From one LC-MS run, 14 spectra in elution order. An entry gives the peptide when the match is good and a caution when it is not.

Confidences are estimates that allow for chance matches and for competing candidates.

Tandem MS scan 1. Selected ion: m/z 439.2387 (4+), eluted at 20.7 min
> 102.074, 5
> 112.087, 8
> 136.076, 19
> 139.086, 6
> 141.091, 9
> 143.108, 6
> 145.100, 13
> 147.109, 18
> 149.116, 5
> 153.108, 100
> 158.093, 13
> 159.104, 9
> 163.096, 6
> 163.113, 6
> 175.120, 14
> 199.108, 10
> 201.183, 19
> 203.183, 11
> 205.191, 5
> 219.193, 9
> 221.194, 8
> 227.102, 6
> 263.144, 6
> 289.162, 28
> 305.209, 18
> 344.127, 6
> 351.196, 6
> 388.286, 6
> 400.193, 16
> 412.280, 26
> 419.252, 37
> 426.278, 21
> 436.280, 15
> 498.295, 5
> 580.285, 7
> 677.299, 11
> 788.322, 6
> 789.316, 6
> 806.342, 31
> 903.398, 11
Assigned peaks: y1 +R (175.120) | y3 +GG (289.162) | y5 +YQ (580.285) | y6 +D[Dehydrated] (677.299) | y7 +E (806.342) | y8 +P (903.398) | b1 +[iTRAQ8plex]-N (419.252) | b2^2+ +K[iTRAQ8plex] (426.278) | y1-17 (158.093) | y4-17 (400.193) | y7-18 (788.322) | y7-17 (789.316) | R-17 immonium (112.087) | Y immonium (136.076)
Ranked matches:
#1 [iTRAQ8plex]-NK[iTRAQ8plex]PED[Dehydrated]YQGGR (85%)
#2 [iTRAQ8plex]-NK[iTRAQ8plex]PE[Dehydrated]DYQGGR (5%)
Elemental formula: C62[13C]14H120N22[15N]2O23 | Theoretical neutral mass: 1752.9369 Da | Error: -6.4 ppm

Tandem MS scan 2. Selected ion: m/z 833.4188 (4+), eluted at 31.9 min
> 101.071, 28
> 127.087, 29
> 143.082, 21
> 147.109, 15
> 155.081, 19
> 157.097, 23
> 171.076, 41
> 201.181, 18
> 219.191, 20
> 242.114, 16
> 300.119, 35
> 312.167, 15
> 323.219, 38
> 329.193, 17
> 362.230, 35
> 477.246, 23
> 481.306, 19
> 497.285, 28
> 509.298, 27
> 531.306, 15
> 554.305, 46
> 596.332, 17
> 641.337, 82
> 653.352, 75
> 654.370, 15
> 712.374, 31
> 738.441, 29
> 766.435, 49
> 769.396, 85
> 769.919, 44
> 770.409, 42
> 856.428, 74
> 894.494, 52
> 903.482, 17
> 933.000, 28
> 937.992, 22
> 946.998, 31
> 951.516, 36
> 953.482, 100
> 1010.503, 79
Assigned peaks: y3 +GPR (329.193) | y7 (641.337) | y11 (953.482) | y11^2+ (477.246) | y12 +G (1010.503) | b1 +[iTRAQ8plex]-G (362.230) | y3-17 (312.167) | internal-GPS (242.114) | Q immonium (101.071)
Ranked matches:
#1 [iTRAQ8plex]-GHRGFTGLQ[Deamidated]GLPGPPGPSGDQGASGPAGPSGPR with an M+2 precursor (15%)
#2 [iTRAQ8plex]-GHRGFTGLQGLPGPPGPSGDQGASGPAGPSGPR with an M+3 precursor (15%)
#3 [iTRAQ8plex]-GHRGFTGLQGLPGPPGPSGDQ[Deamidated]GASGPAGPSGPR with an M+2 precursor (15%)

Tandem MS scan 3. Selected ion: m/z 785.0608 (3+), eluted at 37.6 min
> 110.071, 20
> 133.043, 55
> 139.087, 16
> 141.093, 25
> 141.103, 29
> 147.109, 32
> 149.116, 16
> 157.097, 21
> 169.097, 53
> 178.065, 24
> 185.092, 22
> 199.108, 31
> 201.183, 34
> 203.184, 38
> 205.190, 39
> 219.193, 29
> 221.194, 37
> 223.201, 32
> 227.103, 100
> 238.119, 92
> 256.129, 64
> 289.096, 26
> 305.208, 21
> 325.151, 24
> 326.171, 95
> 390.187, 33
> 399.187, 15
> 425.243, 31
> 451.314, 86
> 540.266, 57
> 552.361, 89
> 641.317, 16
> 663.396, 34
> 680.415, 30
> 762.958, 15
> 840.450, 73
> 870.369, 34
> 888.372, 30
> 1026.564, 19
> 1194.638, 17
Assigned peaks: y1 +K[iTRAQ8plex] (451.314) | y2 +T (552.361) | y3 +Q (680.415) | y4 +C[Carbamidomethyl] (840.450) | y6 +SV (1026.564) | y8 +PA (1194.638) | b2 +PE (227.103) | b3 +V (326.171) | b4 +V (425.243) | b5 +D (540.266) | b6 +T (641.317) | b8 +C[Carbamidomethyl]S (888.372) | y3-17 (663.396) | b8-18 (870.369) | a2 (199.108) | internal-PA-28 (141.103) | internal-SP-28 (157.097) | internal-PA (169.097) | internal-SP (185.092) | internal-ASP-18 (238.119) | internal-ASP (256.129) | internal-C[Carbamidomethyl]Q (289.096) | C(cam) immonium (133.043)
Ranked matches:
#1 PEVVDTC[Carbamidomethyl]SLASPASVC[Carbamidomethyl]QTK[iTRAQ8plex] (99%)
Elemental formula: C91[13C]7H165N26[15N]O35S2 | Theoretical neutral mass: 2352.1608 Da | Error: -0.1 ppm

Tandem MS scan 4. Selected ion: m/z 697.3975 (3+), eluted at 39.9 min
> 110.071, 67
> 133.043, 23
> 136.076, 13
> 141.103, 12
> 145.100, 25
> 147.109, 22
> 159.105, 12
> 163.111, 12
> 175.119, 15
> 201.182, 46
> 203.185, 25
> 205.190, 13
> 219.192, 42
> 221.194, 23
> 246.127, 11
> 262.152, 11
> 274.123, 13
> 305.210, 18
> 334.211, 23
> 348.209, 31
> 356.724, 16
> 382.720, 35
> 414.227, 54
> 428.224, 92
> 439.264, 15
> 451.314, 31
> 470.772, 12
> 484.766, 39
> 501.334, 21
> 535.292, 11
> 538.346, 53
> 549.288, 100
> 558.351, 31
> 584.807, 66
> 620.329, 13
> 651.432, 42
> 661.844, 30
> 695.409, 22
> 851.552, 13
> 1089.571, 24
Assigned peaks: y1 +K[iTRAQ8plex] (451.314) | y2 +S (538.346) | y3 +L (651.432) | y5 +TV (851.552) | b2 +[iTRAQ8plex]-PV (501.334) | b3 +G (558.351) | b4 +H (695.409) | b4^2+ (348.209) | b5^2+ +C[Carbamidomethyl] (428.224) | b6^2+ +L (484.766) | b7^2+ +E (549.288) | b8^2+ +A (584.807) | b9^2+ +A (620.329) | b10-18^2+ (661.844) | internal-C[Carbamidomethyl]L-28 (246.127) | internal-C[Carbamidomethyl]L (274.123) | H immonium (110.071) | C(cam) immonium (133.043) | whole tag (305.210)
Ranked matches:
#1 [iTRAQ8plex]-PVGHC[Carbamidomethyl]LEAATVLSK[iTRAQ8plex] (99%)
Elemental formula: C78[13C]14H156N24[15N]2O26S | Theoretical neutral mass: 2089.1815 Da | Error: -5.2 ppm

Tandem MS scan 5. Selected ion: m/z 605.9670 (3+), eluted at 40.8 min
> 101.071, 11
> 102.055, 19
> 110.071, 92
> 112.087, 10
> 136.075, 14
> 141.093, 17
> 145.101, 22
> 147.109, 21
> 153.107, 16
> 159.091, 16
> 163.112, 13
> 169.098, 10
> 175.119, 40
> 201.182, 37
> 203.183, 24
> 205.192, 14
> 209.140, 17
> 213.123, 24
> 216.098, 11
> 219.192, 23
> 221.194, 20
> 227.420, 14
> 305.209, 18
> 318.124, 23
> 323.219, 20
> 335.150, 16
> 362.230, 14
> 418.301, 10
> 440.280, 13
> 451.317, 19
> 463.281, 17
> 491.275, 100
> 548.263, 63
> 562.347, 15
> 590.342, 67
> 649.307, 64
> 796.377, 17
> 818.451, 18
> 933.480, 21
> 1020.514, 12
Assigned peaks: y1 +R (175.119) | y2 +C[Carbamidomethyl] (335.150) | y5 +GGV (548.263) | y6 +T (649.307) | y7 +F (796.377) | b1 +[iTRAQ8plex]-G (362.230) | b2 +E (491.275) | b3 +V (590.342) | b5 +LD (818.451) | b6 +N[Deamidated] (933.480) | b7 +S (1020.514) | y2-17 (318.124) | a2 (463.281) | a3 (562.347) | internal-TGG (216.098) | E immonium (102.055) | R-17 immonium (112.087)
Ranked matches:
#1 [iTRAQ8plex]-GEVLDN[Deamidated]SFTGGVC[Carbamidomethyl]R (90%)
Elemental formula: C69[13C]7H122N21[15N]O27S | Theoretical neutral mass: 1814.8776 Da | Error: +0.9 ppm

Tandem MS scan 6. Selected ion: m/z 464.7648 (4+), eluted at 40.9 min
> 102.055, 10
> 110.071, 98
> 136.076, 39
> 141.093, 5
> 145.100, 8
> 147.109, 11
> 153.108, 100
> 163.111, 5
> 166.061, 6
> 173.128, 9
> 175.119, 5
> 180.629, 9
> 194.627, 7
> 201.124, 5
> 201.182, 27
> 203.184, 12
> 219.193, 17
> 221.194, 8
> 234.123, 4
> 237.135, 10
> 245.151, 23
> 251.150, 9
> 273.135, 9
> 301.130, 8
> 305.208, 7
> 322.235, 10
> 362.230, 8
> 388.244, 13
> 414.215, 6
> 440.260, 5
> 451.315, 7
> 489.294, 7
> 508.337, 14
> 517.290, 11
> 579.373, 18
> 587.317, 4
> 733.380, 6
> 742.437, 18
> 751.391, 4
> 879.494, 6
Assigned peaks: y1 +K[iTRAQ8plex] (451.315) | y2 +G (508.337) | y3 +A (579.373) | y4 +Y (742.437) | y5 +H (879.494) | b1 +[iTRAQ8plex]-T[Dehydrated] (388.244) | b2 +E (517.290) | b4 +FS (751.391) | b4-18 (733.380) | a2 (489.294) | internal-SI-28 (173.128) | internal-SI (201.124) | internal-IH (251.150) | internal-HY-28 (273.135) | internal-HY (301.130) | E immonium (102.055) | H immonium (110.071) | Y immonium (136.076) | whole tag (305.208)
Ranked matches:
#1 [iTRAQ8plex]-T[Dehydrated]EFSIIHYAGK[iTRAQ8plex] (85%)
Elemental formula: C73[13C]14H134N20[15N]2O22 | Theoretical neutral mass: 1855.0453 Da | Error: -8.2 ppm | From protein: Myosin-11 (MYH11, A0A452E5B5) | Location: 573-583

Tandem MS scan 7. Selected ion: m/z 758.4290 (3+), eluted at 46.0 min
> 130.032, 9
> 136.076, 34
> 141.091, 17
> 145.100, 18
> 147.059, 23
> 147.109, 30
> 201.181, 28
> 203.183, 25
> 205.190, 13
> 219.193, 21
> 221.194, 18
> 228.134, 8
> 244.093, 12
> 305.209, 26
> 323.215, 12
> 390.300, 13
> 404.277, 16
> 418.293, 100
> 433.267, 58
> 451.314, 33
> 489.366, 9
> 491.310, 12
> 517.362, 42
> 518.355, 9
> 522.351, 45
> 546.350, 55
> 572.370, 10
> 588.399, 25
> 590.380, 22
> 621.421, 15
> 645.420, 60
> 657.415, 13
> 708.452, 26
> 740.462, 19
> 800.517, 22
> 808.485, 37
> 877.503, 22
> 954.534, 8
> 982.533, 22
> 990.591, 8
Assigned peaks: y1 +K[iTRAQ8plex] (451.314) | y2 +A (522.351) | y3 +V (621.421) | y4 +S (708.452) | b1 +[iTRAQ8plex]-Q (433.267) | b2 +I (546.350) | b3 +V (645.420) | b4 +Y (808.485) | b5 +C[Propionamide] (982.533) | a2 (518.355) | a5 (954.534) | internal-IGG (228.134) | internal-GGE (244.093) | Y immonium (136.076) | whole tag (305.209)
Ranked matches:
#1 [iTRAQ8plex]-QIVYC[Propionamide]IGGENLSVAK[iTRAQ8plex] (90%)
Elemental formula: C87[13C]14H169N25[15N]2O29S | Theoretical neutral mass: 2272.2711 Da | Error: -2.6 ppm

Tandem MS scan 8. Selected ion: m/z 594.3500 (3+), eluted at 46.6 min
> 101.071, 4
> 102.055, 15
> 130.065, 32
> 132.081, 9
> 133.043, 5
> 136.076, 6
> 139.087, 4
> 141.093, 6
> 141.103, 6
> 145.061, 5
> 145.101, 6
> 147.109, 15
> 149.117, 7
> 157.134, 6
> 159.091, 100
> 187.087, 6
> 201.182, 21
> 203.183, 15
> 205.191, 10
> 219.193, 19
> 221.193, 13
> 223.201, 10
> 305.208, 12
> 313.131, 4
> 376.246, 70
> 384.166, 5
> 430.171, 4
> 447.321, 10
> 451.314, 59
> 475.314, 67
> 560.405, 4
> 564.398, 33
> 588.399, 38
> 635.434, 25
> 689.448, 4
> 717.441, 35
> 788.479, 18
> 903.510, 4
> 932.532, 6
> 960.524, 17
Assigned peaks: y1 +K[iTRAQ8plex] (451.314) | y2 +L (564.398) | y3 +A (635.434) | b1 +[iTRAQ8plex]-A (376.246) | b2 +V (475.314) | b3 +L (588.399) | b4 +E (717.441) | b5 +A (788.479) | b6 +N[Deamidated] (903.510) | b7 +G (960.524) | a2 (447.321) | a3 (560.405) | a4 (689.448) | a7 (932.532) | internal-AN[Deamidated]GW (430.171) | E immonium (102.055) | W immonium (159.091) | whole tag (305.208)
Ranked matches:
#1 [iTRAQ8plex]-AVLEAN[Deamidated]GWALK[iTRAQ8plex] (90%)
Elemental formula: C68[13C]14H133N19[15N]2O22 | Theoretical neutral mass: 1780.0344 Da | Error: -3.5 ppm | From protein: 3 beta-hydroxysteroid dehydrogenase/Delta 5-->4-isomerase (3BHSD, A0A8C2NC53) | Location: 171-181

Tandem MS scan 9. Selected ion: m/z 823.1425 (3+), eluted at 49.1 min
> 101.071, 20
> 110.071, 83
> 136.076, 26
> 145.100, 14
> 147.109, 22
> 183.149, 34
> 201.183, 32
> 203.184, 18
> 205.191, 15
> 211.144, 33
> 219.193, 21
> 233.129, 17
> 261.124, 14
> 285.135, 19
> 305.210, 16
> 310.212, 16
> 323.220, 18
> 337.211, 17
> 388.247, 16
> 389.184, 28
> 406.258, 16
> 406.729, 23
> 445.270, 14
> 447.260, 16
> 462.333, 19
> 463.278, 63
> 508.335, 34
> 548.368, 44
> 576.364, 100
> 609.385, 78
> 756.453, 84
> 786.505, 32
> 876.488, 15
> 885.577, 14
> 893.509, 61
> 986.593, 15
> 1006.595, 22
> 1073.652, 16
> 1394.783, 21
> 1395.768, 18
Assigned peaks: no ion series assigned
Ranked matches: no reliable match

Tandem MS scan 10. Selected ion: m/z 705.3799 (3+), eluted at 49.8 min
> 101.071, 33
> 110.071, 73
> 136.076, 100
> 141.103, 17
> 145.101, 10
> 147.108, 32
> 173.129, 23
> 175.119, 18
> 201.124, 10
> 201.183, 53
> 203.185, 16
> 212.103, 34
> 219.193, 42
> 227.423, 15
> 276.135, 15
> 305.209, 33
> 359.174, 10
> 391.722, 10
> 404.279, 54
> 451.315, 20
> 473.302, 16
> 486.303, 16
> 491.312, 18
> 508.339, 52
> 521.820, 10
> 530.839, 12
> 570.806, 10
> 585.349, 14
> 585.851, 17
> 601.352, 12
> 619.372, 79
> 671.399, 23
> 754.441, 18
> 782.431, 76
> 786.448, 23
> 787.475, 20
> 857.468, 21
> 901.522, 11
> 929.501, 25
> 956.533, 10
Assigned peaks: y1 +K[iTRAQ8plex] (451.315) | y2 +G (508.339) | y3 +Y (671.399) | y5 +AD (857.468) | y6 +V (956.533) | b1 +[iTRAQ8plex]-V (404.279) | b2 +S (491.312) | b3 +Q (619.372) | b4 +Y (782.431) | b5 +F (929.501) | b2-18 (473.302) | b3-18 (601.352) | a4 (754.441) | internal-TV-28 (173.129) | internal-TV (201.124) | internal-FQ (276.135) | Q immonium (101.071) | Y immonium (136.076)
Ranked matches:
#1 [iTRAQ8plex]-VSQYFQTVADYGK[iTRAQ8plex] (99%)
Elemental formula: C83[13C]14H148N22[15N]2O28 | Theoretical neutral mass: 2113.1305 Da | Error: -6.0 ppm

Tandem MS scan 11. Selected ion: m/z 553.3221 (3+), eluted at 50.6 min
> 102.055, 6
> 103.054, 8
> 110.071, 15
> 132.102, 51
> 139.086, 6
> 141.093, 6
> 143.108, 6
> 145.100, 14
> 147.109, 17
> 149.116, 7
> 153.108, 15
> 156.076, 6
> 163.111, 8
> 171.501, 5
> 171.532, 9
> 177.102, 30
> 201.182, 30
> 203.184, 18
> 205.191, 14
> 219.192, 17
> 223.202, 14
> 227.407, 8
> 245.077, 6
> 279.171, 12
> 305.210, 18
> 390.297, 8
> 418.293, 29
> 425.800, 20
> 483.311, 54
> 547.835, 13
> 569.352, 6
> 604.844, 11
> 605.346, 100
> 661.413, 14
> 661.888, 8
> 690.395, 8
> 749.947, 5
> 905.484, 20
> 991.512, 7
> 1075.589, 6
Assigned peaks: y1 +L (132.102) | y2 +F (279.171) | b1 +[iTRAQ8plex]-L (418.293) | b2^2+ +K[iTRAQ8plex] (425.800) | b3^2+ +N[Deamidated] (483.311) | b4^2+ +E (547.835) | b5^2+ +D (605.346) | b6^2+ +L (661.888) | b7^2+ +G (690.395) | a1 (390.297) | internal-N[Deamidated]E (245.077) | E immonium (102.055) | whole tag (305.210)
Ranked matches:
#1 [iTRAQ8plex]-LK[iTRAQ8plex]N[Deamidated]EDLGFL (99%)
Elemental formula: C62[13C]14H124N16[15N]2O22 | Theoretical neutral mass: 1656.9548 Da | Error: -6.2 ppm

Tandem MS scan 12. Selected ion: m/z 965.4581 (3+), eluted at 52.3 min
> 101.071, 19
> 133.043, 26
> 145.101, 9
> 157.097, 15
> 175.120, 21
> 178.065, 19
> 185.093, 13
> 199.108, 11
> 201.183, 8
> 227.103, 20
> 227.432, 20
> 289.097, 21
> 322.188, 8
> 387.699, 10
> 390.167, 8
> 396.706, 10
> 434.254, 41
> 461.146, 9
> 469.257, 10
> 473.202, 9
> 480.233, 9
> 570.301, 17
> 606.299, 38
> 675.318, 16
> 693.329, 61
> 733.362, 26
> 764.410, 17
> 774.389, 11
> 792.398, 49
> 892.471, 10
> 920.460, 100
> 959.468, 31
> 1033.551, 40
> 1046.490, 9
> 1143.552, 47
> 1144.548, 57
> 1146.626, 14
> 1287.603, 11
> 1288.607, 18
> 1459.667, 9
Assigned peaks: y1 +R (175.120) | y2 +F (322.188) | y3 +F (469.257) | y4 +T (570.301) | y5 +Y (733.362) | y7 +PE (959.468) | y7^2+ (480.233) | y8 +S (1046.490) | y9 +P (1143.552) | y11 +GS (1287.603) | y13 +GD (1459.667) | y20^2+ (1144.548) | b1 +[iTRAQ8plex]-E (434.254) | b3 +GD (606.299) | b4 +S (693.329) | b5 +V (792.398) | b6 +Q (920.460) | b7 +L (1033.551) | b8 +L (1146.626) | b4-18 (675.318) | b5-18 (774.389) | a5 (764.410) | a6 (892.471) | internal-SP-28 (157.097) | internal-SP (185.093) | internal-PE-28 (199.108) | internal-PE (227.103) | internal-C[Carbamidomethyl]Q (289.097) | internal-PEY (390.167) | internal-C[Carbamidomethyl]QGD (461.146) | Q immonium (101.071) | C(cam) immonium (133.043) | y11 isotope (1288.607)
Ranked matches:
#1 [iTRAQ8plex]-EGDSVQLLC[Carbamidomethyl]QGDGSPSPEYTFFR with an M+1 precursor (98%)
Elemental formula: C119[13C]7H189N32[15N]O43S | Theoretical neutral mass: 2892.3543 Da

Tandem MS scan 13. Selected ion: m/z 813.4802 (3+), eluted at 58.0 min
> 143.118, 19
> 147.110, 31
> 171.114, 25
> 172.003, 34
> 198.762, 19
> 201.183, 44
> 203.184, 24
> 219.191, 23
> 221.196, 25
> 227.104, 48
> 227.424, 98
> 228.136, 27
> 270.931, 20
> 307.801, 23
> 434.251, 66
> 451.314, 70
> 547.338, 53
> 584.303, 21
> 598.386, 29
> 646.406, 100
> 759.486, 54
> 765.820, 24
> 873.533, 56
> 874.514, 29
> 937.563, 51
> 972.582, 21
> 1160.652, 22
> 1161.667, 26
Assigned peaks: y1 +K[iTRAQ8plex] (451.314) | y2 +F (598.386) | y5 +PEL (937.563) | b1 +[iTRAQ8plex]-E (434.251) | b2 +L (547.338) | b3 +V (646.406) | b4 +L (759.486) | b5 +N (873.533) | b8 +TEG (1160.652) | internal-GI-28 (143.118) | internal-GI (171.114) | internal-PE (227.104) | internal-LN (228.136)
Ranked matches:
#1 [iTRAQ8plex]-ELVLNTEGINLPELFK[iTRAQ8plex] with an M+1 precursor (95%)
Elemental formula: C98[13C]14H185N25[15N]2O32 | Theoretical neutral mass: 2436.4089 Da

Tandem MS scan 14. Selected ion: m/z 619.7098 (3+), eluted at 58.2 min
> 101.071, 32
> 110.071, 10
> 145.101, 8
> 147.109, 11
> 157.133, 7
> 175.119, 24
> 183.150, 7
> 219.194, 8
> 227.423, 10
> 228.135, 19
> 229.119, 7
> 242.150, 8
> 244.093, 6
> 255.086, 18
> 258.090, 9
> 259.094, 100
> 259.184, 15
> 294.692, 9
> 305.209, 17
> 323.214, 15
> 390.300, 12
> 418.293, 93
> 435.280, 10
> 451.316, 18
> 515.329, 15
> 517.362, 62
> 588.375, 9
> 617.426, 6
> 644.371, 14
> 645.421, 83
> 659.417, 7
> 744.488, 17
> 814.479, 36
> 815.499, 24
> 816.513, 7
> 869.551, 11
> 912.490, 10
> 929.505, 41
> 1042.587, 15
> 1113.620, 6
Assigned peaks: y1 +R (175.119) | y4 +NIL (515.329) | y5 +E (644.371) | y7 +GL (814.479) | y8 +N[Deamidated] (929.505) | y9 +L (1042.587) | y10 +A (1113.620) | b1 +[iTRAQ8plex]-I (418.293) | b2 +V (517.362) | b3 +Q (645.421) | b4 +V (744.488) | y8-17 (912.490) | a1 (390.300) | a3 (617.426) | internal-VQ (228.135) | internal-LN[Deamidated] (229.119) | internal-EN (244.093) | Q immonium (101.071) | whole tag (305.209)
Ranked matches:
#1 [iTRAQ8plex]-IVQVALN[Deamidated]GLENILR (99%)
Elemental formula: C76[13C]7H145N22[15N]O24 | Theoretical neutral mass: 1856.1038 Da | Error: +2.0 ppm

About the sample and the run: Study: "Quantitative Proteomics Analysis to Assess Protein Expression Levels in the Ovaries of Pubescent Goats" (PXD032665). This one is from Capra hircus. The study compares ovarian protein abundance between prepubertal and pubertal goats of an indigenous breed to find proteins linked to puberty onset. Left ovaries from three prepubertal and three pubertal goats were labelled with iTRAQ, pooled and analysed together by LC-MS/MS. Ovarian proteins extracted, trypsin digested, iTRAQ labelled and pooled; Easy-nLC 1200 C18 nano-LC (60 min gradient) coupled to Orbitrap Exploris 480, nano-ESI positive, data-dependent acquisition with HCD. Conditions of this sample: strain: Anhui white goat; material: ovary; itraq mix: prepubertal and pubertal ovaries. The protease here was trypsin.